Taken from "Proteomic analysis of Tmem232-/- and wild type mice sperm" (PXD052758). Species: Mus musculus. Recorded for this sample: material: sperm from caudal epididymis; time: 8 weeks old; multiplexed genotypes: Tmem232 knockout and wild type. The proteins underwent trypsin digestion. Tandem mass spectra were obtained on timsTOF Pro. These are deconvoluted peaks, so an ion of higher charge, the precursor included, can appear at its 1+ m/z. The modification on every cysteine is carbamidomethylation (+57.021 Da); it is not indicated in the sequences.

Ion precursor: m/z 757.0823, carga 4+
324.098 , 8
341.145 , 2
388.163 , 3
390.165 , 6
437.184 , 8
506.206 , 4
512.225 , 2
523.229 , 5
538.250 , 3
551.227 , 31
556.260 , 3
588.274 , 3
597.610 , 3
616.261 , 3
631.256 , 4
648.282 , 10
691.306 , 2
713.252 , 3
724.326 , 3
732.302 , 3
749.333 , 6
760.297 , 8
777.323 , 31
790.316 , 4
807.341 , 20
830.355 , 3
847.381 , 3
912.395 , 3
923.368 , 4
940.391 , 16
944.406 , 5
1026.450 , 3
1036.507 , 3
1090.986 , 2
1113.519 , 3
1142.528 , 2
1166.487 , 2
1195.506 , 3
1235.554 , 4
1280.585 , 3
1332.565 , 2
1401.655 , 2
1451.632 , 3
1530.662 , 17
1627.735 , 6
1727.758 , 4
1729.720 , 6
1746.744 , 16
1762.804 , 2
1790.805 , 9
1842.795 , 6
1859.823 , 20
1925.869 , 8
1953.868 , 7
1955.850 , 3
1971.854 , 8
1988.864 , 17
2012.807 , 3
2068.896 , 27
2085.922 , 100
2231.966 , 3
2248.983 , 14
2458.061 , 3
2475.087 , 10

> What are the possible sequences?
YCLNPEYPELSEPTHNHHPHNYYN
Match confidence: 0.99

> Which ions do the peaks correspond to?
2085.922 is y17, 777.323 is b6, 551.227 is b4, 2068.896 is y17-NH3, 807.341 is y6, 1859.823 is y15, 1988.864 is y16, 1530.662 is y12, 1746.744 is y14, 940.391 is b7, 2248.983 is y18, 2475.087 is y20, 648.282 is b5, 437.184 is b3, 324.098 is b2, 1971.854 is y16-NH3, 760.297 is b6-NH3, 749.333 is a6, 1842.795 is y15-NH3, 390.165 is PEY internal, 1729.720 is y14-NH3, 944.406 is y7, 790.316 is y6-NH3, 923.368 is b7-NH3, 631.256 is b5-NH3, 556.260 is PELSE internal, 830.355 is y13^2+, 2458.061 is y20-NH3, 388.163 is CLN internal, 2231.966 is y18-NH3, 724.326 is PTHNHH internal, 616.261 is PEYPE internal, 1195.506 is y9, 912.395 is a7, 1166.487 is b9, 341.145 is NPE internal, 1332.565 is y10, 512.225 is PHNY internal